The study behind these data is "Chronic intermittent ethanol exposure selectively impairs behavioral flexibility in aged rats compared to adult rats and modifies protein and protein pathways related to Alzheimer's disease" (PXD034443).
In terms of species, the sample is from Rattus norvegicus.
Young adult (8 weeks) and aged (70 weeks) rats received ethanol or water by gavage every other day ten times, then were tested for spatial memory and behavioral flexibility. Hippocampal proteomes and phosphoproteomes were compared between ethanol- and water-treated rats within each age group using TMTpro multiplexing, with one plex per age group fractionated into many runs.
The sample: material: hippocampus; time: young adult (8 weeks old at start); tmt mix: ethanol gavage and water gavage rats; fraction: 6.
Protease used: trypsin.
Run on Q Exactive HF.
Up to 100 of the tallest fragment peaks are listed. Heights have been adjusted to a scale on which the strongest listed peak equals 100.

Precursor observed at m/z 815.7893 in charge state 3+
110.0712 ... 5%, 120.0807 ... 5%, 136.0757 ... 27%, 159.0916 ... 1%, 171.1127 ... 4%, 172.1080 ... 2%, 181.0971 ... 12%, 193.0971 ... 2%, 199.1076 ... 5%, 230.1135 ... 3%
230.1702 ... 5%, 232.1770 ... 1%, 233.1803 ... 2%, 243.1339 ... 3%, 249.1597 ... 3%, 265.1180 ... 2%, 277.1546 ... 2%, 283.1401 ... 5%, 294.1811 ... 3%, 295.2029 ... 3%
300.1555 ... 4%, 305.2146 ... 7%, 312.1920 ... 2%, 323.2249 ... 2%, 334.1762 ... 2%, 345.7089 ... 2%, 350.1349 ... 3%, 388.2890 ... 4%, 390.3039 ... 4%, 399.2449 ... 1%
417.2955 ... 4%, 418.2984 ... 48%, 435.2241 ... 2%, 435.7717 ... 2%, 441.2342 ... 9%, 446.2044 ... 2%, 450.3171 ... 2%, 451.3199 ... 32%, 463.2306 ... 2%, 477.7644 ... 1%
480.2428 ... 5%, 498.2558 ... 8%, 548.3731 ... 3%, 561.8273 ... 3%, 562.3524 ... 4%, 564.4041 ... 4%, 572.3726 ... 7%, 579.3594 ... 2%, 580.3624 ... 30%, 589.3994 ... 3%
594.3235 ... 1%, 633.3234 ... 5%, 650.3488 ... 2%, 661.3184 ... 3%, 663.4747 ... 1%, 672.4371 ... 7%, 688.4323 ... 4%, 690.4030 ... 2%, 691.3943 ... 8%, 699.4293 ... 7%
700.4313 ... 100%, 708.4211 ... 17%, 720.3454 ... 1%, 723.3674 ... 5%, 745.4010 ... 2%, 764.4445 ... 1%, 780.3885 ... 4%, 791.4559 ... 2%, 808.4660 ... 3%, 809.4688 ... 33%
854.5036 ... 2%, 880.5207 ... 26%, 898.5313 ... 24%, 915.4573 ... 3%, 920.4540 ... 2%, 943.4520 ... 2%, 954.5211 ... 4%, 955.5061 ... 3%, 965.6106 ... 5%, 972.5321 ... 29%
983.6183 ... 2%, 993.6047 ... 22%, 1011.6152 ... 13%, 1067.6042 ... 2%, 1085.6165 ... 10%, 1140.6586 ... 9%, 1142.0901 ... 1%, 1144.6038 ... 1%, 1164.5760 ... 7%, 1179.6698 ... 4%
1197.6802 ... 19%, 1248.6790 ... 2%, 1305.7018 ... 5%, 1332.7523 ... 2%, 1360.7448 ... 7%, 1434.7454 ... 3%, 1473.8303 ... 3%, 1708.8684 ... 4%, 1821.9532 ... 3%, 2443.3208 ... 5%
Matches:
- (tmtpro)-LPGQPTIEGYLYTQEK(tmtpro) [99%]
Modified residues: a TMTpro tag on the N-terminus and a TMTpro tag on K16 | Formula: C100[13C]14H179N21[15N]4O33 | Explained intensity: 81% | Cleavages seen: 13 of 15 | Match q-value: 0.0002 | Taxon: Rattus norvegicus | Order not shown by the fragments: P2-G3, P5-T6
Explained peaks: 700.4313 [b4] | 418.2984 [b1] | 809.4688 [y4] | 451.3199 [y1] | 580.3624 [y2] | 972.5321 [y5] | 136.0757 [imm Y] | 880.5207 [b6-H2O] | 898.5313 [b6] | 993.6047 [b7-H2O] | 1197.6802 [b9] | 708.4211 [y3] | 1011.6152 [b7] | 181.0971 [internal PT-H2O] | 1085.6165 [y6] | 441.2342 [internal PTIE] | 1140.6586 [b8] | 691.3943 [y3-NH3] | 498.2558 [internal PTIEG] | 572.3726 [b3] | 1360.7448 [b10] | 672.4371 [a4] | 305.2146 [cleaved tag] | 283.1401 [internal PGQ] | 1305.7018 [y8] | 199.1076 [internal PT] | 1179.6698 [b9-H2O] | 171.1127 [internal PT-CO] | 300.1555 [internal IEG] | 390.3039 [a1] | 562.3524 [y2-H2O] | 954.5211 [y5-H2O] | 249.1597 [internal YL-CO] | 243.1339 [internal IE] | 1473.8303 [b11] | 955.5061 [y5-NH3] | 350.1349 [internal EGY] | 294.1811 [internal PTI-H2O] | 1434.7454 [y9] | 230.1135 [internal TQ] | 661.3184 [internal PTIEGY] | 277.1546 [internal YL] | 345.7089 [y3-H2O(2+)] | 312.1920 [internal PTI] | 1067.6042 [y6-H2O] | 265.1180 [internal YT] | 791.4559 [y4-H2O] | 334.1762 [internal GYL] | 983.6183 [a7] | 1248.6790 [y7] | 1332.7523 [a10] | 594.3235 [internal PGQPTI] | 477.7644 [y5-H2O(2+)]